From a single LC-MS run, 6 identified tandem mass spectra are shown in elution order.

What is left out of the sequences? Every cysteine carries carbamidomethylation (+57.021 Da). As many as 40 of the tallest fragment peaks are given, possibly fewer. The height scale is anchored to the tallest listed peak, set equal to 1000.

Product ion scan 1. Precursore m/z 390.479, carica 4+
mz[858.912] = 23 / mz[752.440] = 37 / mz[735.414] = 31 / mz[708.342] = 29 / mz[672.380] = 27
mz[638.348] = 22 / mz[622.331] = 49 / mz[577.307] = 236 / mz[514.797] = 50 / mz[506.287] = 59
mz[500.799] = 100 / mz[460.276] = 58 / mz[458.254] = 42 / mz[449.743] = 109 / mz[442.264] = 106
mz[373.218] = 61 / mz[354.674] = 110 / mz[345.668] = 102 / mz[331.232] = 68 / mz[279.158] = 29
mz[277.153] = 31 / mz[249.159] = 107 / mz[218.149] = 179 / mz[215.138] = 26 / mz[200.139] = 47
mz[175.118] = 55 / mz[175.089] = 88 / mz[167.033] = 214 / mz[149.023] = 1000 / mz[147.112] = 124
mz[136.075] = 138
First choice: YLRKPEQLAELAK (secure, 99%)
PTMs: none
Bonds covered: 7 of 12
Observed mass: 1557.887 Da
Identified fragments:
mz[858.912] = 23 = unknown / mz[752.440] = 37 = unknown / mz[735.414] = 31 = unknown / mz[708.342] = 29 = unknown / mz[672.380] = 27 = unknown
mz[638.348] = 22 = unknown / mz[622.331] = 49 = unknown / mz[577.307] = 236 = unknown / mz[514.797] = 50 = b8^2 / mz[506.287] = 59 = b8-NH3^2
mz[500.799] = 100 = unknown / mz[460.276] = 58 = y4 / mz[458.254] = 42 = b7^2 / mz[449.743] = 109 = b7-NH3^2 / mz[442.264] = 106 = y4-H2O
mz[373.218] = 61 = unknown / mz[354.674] = 110 = unknown / mz[345.668] = 102 = unknown / mz[331.232] = 68 = y3 / mz[279.158] = 29 = unknown
mz[277.153] = 31 = b2 / mz[249.159] = 107 = a2 / mz[218.149] = 179 = y2 / mz[215.138] = 26 = unknown / mz[200.139] = 47 = y2-H2O
mz[175.118] = 55 = unknown / mz[175.089] = 88 = unknown / mz[167.033] = 214 = unknown / mz[149.023] = 1000 = unknown / mz[147.112] = 124 = y1
mz[136.075] = 138 = imm(Y)

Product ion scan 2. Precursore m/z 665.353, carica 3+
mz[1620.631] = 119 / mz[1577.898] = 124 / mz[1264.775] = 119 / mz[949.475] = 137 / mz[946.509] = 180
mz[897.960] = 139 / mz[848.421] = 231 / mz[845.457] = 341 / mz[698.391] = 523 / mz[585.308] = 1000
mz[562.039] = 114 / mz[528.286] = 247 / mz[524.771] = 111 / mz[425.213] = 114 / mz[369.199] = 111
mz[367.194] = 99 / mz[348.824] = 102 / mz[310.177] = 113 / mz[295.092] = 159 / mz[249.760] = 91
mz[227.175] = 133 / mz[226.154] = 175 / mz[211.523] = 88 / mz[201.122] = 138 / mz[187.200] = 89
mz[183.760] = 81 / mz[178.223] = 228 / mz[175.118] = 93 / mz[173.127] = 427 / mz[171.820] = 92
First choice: TVPKPAPGDGQTFLGPQQR (probable, 90%)
PTMs: none
Bonds covered: 7 of 18
Observed mass: 1993.037 Da
Identified fragments:
mz[1620.631] = 119 = unknown / mz[1577.898] = 124 = unknown / mz[1264.775] = 119 = unknown / mz[949.475] = 137 = unknown / mz[946.509] = 180 = y8
mz[897.960] = 139 = unknown / mz[848.421] = 231 = unknown / mz[845.457] = 341 = y7 / mz[698.391] = 523 = y6 / mz[585.308] = 1000 = y5
mz[562.039] = 114 = unknown / mz[528.286] = 247 = y4 / mz[524.771] = 111 = b11^2 / mz[425.213] = 114 = unknown / mz[369.199] = 111 = unknown
mz[367.194] = 99 = unknown / mz[348.824] = 102 = unknown / mz[310.177] = 113 = unknown / mz[295.092] = 159 = unknown / mz[249.760] = 91 = unknown
mz[227.175] = 133 = unknown / mz[226.154] = 175 = PK internal / mz[211.523] = 88 = unknown / mz[201.122] = 138 = b2 / mz[187.200] = 89 = unknown
mz[183.760] = 81 = unknown / mz[178.223] = 228 = unknown / mz[175.118] = 93 = y1 / mz[173.127] = 427 = a2 / mz[171.820] = 92 = unknown

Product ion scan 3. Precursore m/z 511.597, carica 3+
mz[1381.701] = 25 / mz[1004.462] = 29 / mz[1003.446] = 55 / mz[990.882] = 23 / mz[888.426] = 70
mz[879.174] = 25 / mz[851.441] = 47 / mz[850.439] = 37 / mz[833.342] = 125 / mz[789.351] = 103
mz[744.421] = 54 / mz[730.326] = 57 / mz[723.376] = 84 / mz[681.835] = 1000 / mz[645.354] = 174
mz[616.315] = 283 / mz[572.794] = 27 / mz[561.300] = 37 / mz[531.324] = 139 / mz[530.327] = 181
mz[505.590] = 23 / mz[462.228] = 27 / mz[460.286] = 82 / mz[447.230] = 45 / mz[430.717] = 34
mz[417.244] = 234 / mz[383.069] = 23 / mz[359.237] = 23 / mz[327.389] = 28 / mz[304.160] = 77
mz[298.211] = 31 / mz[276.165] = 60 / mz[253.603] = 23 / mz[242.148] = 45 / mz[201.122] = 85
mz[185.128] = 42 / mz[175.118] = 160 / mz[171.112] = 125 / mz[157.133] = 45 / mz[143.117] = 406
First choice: GLMSREDVDIIER (secure, 99%)
PTMs: none
Bonds covered: 9 of 12
Observed mass: 1531.769 Da
Identified fragments:
mz[1381.701] = 25 = unknown / mz[1004.462] = 29 = unknown / mz[1003.446] = 55 = b9 / mz[990.882] = 23 = unknown / mz[888.426] = 70 = b8
mz[879.174] = 25 = unknown / mz[851.441] = 47 = unknown / mz[850.439] = 37 = unknown / mz[833.342] = 125 = unknown / mz[789.351] = 103 = b7
mz[744.421] = 54 = y6 / mz[730.326] = 57 = unknown / mz[723.376] = 84 = unknown / mz[681.835] = 1000 = y11^2 / mz[645.354] = 174 = y5
mz[616.315] = 283 = y10^2 / mz[572.794] = 27 = y9^2 / mz[561.300] = 37 = unknown / mz[531.324] = 139 = unknown / mz[530.327] = 181 = y4
mz[505.590] = 23 = parent-H2O^3 / mz[462.228] = 27 = unknown / mz[460.286] = 82 = unknown / mz[447.230] = 45 = unknown / mz[430.717] = 34 = unknown
mz[417.244] = 234 = y3 / mz[383.069] = 23 = unknown / mz[359.237] = 23 = unknown / mz[327.389] = 28 = unknown / mz[304.160] = 77 = y2
mz[298.211] = 31 = unknown / mz[276.165] = 60 = unknown / mz[253.603] = 23 = unknown / mz[242.148] = 45 = unknown / mz[201.122] = 85 = unknown
mz[185.128] = 42 = unknown / mz[175.118] = 160 = y1 / mz[171.112] = 125 = b2 / mz[157.133] = 45 = unknown / mz[143.117] = 406 = a2

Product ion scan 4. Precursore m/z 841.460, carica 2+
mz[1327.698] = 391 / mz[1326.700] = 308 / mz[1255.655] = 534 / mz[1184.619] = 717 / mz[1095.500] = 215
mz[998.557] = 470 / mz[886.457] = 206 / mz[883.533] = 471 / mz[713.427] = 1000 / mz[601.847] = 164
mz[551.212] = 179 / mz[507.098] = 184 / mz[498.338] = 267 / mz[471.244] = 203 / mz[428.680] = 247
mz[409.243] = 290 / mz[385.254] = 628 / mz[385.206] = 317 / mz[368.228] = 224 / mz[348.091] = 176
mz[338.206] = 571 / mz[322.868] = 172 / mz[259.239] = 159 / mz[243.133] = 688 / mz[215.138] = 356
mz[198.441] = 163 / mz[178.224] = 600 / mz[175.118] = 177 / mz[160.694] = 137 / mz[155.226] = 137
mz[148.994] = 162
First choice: ELLAAGEDAVGSALPLR (secure, 99%)
PTMs: none
Bonds covered: 10 of 16
Observed mass: 1680.905 Da
Identified fragments:
mz[1327.698] = 391 = y14 13C / mz[1326.700] = 308 = y14 / mz[1255.655] = 534 = y13 / mz[1184.619] = 717 = y12 / mz[1095.500] = 215 = unknown
mz[998.557] = 470 = y10 / mz[886.457] = 206 = unknown / mz[883.533] = 471 = y9 / mz[713.427] = 1000 = y7 / mz[601.847] = 164 = unknown
mz[551.212] = 179 = unknown / mz[507.098] = 184 = unknown / mz[498.338] = 267 = y4 / mz[471.244] = 203 = unknown / mz[428.680] = 247 = unknown
mz[409.243] = 290 = b4-H2O / mz[385.254] = 628 = y3 / mz[385.206] = 317 = unknown / mz[368.228] = 224 = y3-NH3 / mz[348.091] = 176 = unknown
mz[338.206] = 571 = b3-H2O / mz[322.868] = 172 = unknown / mz[259.239] = 159 = unknown / mz[243.133] = 688 = b2 / mz[215.138] = 356 = a2
mz[198.441] = 163 = unknown / mz[178.224] = 600 = unknown / mz[175.118] = 177 = y1 / mz[160.694] = 137 = unknown / mz[155.226] = 137 = unknown
mz[148.994] = 162 = unknown

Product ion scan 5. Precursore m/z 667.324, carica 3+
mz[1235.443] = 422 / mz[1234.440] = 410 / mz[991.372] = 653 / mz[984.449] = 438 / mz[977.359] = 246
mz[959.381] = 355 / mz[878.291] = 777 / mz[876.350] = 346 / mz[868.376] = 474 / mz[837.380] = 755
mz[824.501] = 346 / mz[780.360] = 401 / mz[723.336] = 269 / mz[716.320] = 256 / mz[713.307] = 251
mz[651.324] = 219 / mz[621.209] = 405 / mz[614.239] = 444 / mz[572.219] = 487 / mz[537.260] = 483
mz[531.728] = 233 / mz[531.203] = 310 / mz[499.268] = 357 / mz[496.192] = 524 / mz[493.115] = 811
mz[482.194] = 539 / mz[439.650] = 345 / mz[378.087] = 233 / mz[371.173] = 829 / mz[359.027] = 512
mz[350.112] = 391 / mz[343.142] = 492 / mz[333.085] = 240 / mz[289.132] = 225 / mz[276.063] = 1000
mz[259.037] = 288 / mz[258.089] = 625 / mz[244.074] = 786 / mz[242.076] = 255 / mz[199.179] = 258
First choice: LISSDCVAAVFGGWTSSSR (probable, 90%)
PTMs: only the fixed ones
Bonds covered: 5 of 18
Observed mass: 1998.950 Da
Identified fragments:
mz[1235.443] = 422 = unknown / mz[1234.440] = 410 = unknown / mz[991.372] = 653 = unknown / mz[984.449] = 438 = y9 / mz[977.359] = 246 = unknown
mz[959.381] = 355 = unknown / mz[878.291] = 777 = unknown / mz[876.350] = 346 = unknown / mz[868.376] = 474 = unknown / mz[837.380] = 755 = y8
mz[824.501] = 346 = unknown / mz[780.360] = 401 = y7 / mz[723.336] = 269 = y6 / mz[716.320] = 256 = unknown / mz[713.307] = 251 = unknown
mz[651.324] = 219 = unknown / mz[621.209] = 405 = unknown / mz[614.239] = 444 = unknown / mz[572.219] = 487 = unknown / mz[537.260] = 483 = y5
mz[531.728] = 233 = unknown / mz[531.203] = 310 = unknown / mz[499.268] = 357 = unknown / mz[496.192] = 524 = unknown / mz[493.115] = 811 = unknown
mz[482.194] = 539 = unknown / mz[439.650] = 345 = unknown / mz[378.087] = 233 = unknown / mz[371.173] = 829 = unknown / mz[359.027] = 512 = unknown
mz[350.112] = 391 = unknown / mz[343.142] = 492 = unknown / mz[333.085] = 240 = unknown / mz[289.132] = 225 = unknown / mz[276.063] = 1000 = unknown
mz[259.037] = 288 = unknown / mz[258.089] = 625 = unknown / mz[244.074] = 786 = unknown / mz[242.076] = 255 = unknown / mz[199.179] = 258 = a2
Probable co-eluting peptide: DCGCKPCICTVPEVSSVFIFPPKPKDVLTITLTPK, charge 6, m/z 668.18; its peaks: b2 276.063, b3 333.085, b4 493.115, b5 621.209, b7 878.291, b8 991.372

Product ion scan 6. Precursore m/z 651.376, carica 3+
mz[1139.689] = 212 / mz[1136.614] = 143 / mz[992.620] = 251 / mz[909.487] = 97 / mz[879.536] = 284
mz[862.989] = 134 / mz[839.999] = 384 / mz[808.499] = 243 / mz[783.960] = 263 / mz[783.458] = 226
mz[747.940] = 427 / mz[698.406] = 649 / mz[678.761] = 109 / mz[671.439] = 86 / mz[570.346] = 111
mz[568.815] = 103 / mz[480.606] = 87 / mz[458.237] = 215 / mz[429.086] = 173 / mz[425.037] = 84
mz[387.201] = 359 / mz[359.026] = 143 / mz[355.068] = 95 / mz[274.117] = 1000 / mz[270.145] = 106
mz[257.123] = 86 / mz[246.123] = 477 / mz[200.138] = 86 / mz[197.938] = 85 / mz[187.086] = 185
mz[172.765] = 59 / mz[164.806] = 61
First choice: SWLAVGAGAFLAHAAAVVIK (probable, 90%)
PTMs: none
Bonds covered: 9 of 19
Observed mass: 1951.106 Da
Identified fragments:
mz[1139.689] = 212 = y11 / mz[1136.614] = 143 = unknown / mz[992.620] = 251 = y10 / mz[909.487] = 97 = unknown / mz[879.536] = 284 = y9
mz[862.989] = 134 = unknown / mz[839.999] = 384 = y18^2 / mz[808.499] = 243 = y8 / mz[783.960] = 263 = y17^2 13C / mz[783.458] = 226 = y17^2
mz[747.940] = 427 = y16^2 / mz[698.406] = 649 = y15^2 / mz[678.761] = 109 = unknown / mz[671.439] = 86 = y7 / mz[570.346] = 111 = y11^2
mz[568.815] = 103 = unknown / mz[480.606] = 87 = unknown / mz[458.237] = 215 = b4 / mz[429.086] = 173 = unknown / mz[425.037] = 84 = unknown
mz[387.201] = 359 = b3 / mz[359.026] = 143 = unknown / mz[355.068] = 95 = unknown / mz[274.117] = 1000 = b2 / mz[270.145] = 106 = unknown
mz[257.123] = 86 = GAGA internal / mz[246.123] = 477 = a2 / mz[200.138] = 86 = unknown / mz[197.938] = 85 = unknown / mz[187.086] = 185 = unknown
mz[172.765] = 59 = unknown / mz[164.806] = 61 = unknown

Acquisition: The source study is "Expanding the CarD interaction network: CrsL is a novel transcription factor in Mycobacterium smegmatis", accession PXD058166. The origin of the sample is Mycolicibacterium smegmatis. The sample: material: cells; genotype: ApeB-FLAG; treatment: anhydrotetracycline induction; dose: 10 ng/mL anhydrotetracycline; time: stationary phase (24 h); medium: Middlebrook 7H9 with 0.2% glycerol and 0.05% Tween 80; extract: anti-FLAG immunoprecipitation eluate. Proteins were subjected to digestion with trypsin. These are HCD spectra acquired on Orbitrap Fusion Lumos.